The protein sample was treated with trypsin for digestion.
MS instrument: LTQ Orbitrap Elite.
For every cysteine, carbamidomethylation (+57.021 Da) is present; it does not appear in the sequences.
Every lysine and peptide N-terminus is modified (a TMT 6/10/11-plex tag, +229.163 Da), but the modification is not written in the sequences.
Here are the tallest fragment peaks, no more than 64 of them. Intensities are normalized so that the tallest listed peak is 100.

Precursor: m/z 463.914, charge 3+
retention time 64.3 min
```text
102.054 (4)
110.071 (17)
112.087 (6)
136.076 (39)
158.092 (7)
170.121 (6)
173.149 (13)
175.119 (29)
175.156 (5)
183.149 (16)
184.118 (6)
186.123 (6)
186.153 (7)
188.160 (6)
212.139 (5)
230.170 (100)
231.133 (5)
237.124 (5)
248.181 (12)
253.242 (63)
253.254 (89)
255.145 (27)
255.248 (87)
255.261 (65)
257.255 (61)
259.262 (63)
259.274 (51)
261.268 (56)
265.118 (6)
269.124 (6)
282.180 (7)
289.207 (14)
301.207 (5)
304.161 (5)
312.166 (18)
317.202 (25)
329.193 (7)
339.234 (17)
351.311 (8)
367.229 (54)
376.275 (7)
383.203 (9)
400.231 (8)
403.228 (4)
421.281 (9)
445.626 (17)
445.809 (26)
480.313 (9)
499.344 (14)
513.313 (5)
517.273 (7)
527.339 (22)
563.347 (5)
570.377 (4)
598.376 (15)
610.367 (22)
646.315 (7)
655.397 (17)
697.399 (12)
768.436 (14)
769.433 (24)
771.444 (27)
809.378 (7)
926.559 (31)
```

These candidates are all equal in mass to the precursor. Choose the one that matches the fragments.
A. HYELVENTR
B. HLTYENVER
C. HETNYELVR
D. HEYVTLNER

Option B.

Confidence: 99%
Annotated peaks: 102.054 is Imm-E; 110.071 is Imm-H; 112.087 is Imm-R-NH3; 136.076 is Imm-Y; 158.092 is y1-NH3; 175.119 is y1; 184.118 is b1++; 230.170 is whole tag; 282.180 is b3-H2O++; 304.161 is y2; 339.234 is a1; 367.229 is b1; 403.228 is y3; 480.313 is b2; 517.273 is y4; 563.347 is b3-H2O; 646.315 is y5; 809.378 is y6
Apparently also in the isolation window: SPIAGPR (2+), giving 329.193 is y3; 400.231 is y4; 513.313 is y5; 527.339 is b3; 598.376 is b4; 610.367 is y6; 655.397 is b5